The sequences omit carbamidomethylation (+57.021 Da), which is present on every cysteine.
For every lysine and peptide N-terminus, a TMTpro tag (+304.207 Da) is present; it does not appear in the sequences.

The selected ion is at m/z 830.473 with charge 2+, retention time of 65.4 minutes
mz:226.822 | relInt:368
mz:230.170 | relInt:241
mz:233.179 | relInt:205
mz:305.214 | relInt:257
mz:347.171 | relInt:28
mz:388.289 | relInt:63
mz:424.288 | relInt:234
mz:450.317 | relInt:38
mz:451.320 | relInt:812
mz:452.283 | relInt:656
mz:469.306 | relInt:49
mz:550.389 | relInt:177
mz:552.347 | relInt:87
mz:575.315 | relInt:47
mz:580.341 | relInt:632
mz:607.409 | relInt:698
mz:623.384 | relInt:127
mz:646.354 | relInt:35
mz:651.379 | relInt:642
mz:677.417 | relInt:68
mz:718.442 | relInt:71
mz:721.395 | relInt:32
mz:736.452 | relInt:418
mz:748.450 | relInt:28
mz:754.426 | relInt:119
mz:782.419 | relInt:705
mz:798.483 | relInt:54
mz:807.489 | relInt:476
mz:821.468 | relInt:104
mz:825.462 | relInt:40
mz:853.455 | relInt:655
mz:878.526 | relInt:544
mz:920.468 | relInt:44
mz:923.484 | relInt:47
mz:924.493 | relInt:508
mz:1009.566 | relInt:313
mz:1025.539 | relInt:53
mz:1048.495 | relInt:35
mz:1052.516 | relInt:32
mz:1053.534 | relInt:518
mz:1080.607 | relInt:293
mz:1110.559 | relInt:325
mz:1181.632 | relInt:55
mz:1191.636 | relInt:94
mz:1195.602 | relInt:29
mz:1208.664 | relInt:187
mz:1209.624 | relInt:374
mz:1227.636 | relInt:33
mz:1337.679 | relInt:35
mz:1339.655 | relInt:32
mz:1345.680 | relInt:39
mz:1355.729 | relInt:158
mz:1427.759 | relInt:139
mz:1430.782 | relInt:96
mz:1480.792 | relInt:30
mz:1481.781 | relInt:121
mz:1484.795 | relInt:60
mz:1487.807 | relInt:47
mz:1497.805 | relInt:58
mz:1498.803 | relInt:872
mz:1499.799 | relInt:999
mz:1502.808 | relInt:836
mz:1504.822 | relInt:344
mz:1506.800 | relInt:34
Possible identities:
* FQAMAAEGVK (0.99)
Mods: only the fixed ones; Formula: C62[13C]14H124N14[15N]4O20S; Calculated monoisotopic mass: 1658.9311 Da; Matched intensity: 65%; Cleavages seen: 9 of 9; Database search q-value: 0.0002
Ions assigned:
mz:226.822 | relInt:368 | assignment:?
mz:230.170 | relInt:241 | assignment:?
mz:233.179 | relInt:205 | assignment:?
mz:305.214 | relInt:257 | assignment:cleaved tag
mz:347.171 | relInt:28 | assignment:?
mz:388.289 | relInt:63 | assignment:?
mz:424.288 | relInt:234 | assignment:a1
mz:450.317 | relInt:38 | assignment:?
mz:451.320 | relInt:812 | assignment:y1
mz:452.283 | relInt:656 | assignment:b1
mz:469.306 | relInt:49 | assignment:?
mz:550.389 | relInt:177 | assignment:y2
mz:552.347 | relInt:87 | assignment:a2
mz:575.315 | relInt:47 | assignment:?
mz:580.341 | relInt:632 | assignment:b2
mz:607.409 | relInt:698 | assignment:y3
mz:623.384 | relInt:127 | assignment:a3
mz:646.354 | relInt:35 | assignment:?
mz:651.379 | relInt:642 | assignment:b3
mz:677.417 | relInt:68 | assignment:?
mz:718.442 | relInt:71 | assignment:y4-H2O
mz:721.395 | relInt:32 | assignment:?
mz:736.452 | relInt:418 | assignment:y4
mz:748.450 | relInt:28 | assignment:?
mz:754.426 | relInt:119 | assignment:a4
mz:782.419 | relInt:705 | assignment:b4
mz:798.483 | relInt:54 | assignment:?
mz:807.489 | relInt:476 | assignment:y5
mz:821.468 | relInt:104 | assignment:precursor-H2O^2
mz:825.462 | relInt:40 | assignment:a5
mz:853.455 | relInt:655 | assignment:b5
mz:878.526 | relInt:544 | assignment:y6
mz:920.468 | relInt:44 | assignment:?
mz:923.484 | relInt:47 | assignment:?
mz:924.493 | relInt:508 | assignment:b6
mz:1009.566 | relInt:313 | assignment:y7
mz:1025.539 | relInt:53 | assignment:a7
mz:1048.495 | relInt:35 | assignment:?
mz:1052.516 | relInt:32 | assignment:?
mz:1053.534 | relInt:518 | assignment:b7
mz:1080.607 | relInt:293 | assignment:y8
mz:1110.559 | relInt:325 | assignment:b8
mz:1181.632 | relInt:55 | assignment:a9
mz:1191.636 | relInt:94 | assignment:?
mz:1195.602 | relInt:29 | assignment:?
mz:1208.664 | relInt:187 | assignment:y9
mz:1209.624 | relInt:374 | assignment:b9
mz:1227.636 | relInt:33 | assignment:?
mz:1337.679 | relInt:35 | assignment:?
mz:1339.655 | relInt:32 | assignment:?
mz:1345.680 | relInt:39 | assignment:?
mz:1355.729 | relInt:158 | assignment:?
mz:1427.759 | relInt:139 | assignment:?
mz:1430.782 | relInt:96 | assignment:?
mz:1480.792 | relInt:30 | assignment:?
mz:1481.781 | relInt:121 | assignment:?
mz:1484.795 | relInt:60 | assignment:?
mz:1487.807 | relInt:47 | assignment:?
mz:1497.805 | relInt:58 | assignment:?
mz:1498.803 | relInt:872 | assignment:?
mz:1499.799 | relInt:999 | assignment:?
mz:1502.808 | relInt:836 | assignment:?
mz:1504.822 | relInt:344 | assignment:?
mz:1506.800 | relInt:34 | assignment:?

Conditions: Peptides were generated by digestion with trypsin. Which instrument? Orbitrap Fusion Lumos.